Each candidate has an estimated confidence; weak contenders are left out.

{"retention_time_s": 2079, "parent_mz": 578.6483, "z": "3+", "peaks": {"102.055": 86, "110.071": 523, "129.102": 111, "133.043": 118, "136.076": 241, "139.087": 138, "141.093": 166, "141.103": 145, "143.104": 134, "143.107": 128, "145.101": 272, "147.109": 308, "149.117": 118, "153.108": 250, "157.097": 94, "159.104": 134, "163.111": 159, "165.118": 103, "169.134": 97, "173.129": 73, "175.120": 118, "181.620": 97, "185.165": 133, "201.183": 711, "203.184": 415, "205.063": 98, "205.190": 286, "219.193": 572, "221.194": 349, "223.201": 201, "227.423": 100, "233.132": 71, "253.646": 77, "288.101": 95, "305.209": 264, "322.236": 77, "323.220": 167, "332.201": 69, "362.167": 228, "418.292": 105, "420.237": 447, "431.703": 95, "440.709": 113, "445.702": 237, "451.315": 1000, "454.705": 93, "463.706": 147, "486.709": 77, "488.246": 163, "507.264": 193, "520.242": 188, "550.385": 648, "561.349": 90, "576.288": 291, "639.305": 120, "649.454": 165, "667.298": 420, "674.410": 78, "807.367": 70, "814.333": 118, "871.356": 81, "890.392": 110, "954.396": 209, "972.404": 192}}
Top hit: [iTRAQ8plex]-DSC[Carbamidomethyl]M[Oxidation]GTLVVK[iTRAQ8plex] (99%)
PTMs: an iTRAQ 8-plex tag on the N-terminus, carbamidomethylation on C3, oxidation on M4 and an iTRAQ 8-plex tag on K10 | Chemical formula: C59[13C]14H128N18[15N]2O23S2 | Calculated monoisotopic mass: 1732.9313 Da | Precursor error: -4.7 ppm | Share of listed intensity explained: 31% | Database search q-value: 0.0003
Identified fragments: y1 = 451.315, y2 = 550.385, y3 = 649.454, b1 = 420.237, b2 = 507.264, b3 = 667.298, b4 = 814.333, b5 = 871.356, b6 = 972.404, b6-H2O = 954.396, a3 = 639.305, immonium C(cam) = 133.043, cleaved tag = 305.209

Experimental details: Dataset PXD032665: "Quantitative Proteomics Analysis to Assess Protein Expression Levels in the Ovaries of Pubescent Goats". The sample material stems from Capra hircus. Recorded for this sample: strain: Anhui white goat; material: ovary; itraq mix: prepubertal and pubertal ovaries. Cleaved with trypsin. Instrument of acquisition: Q Exactive HF.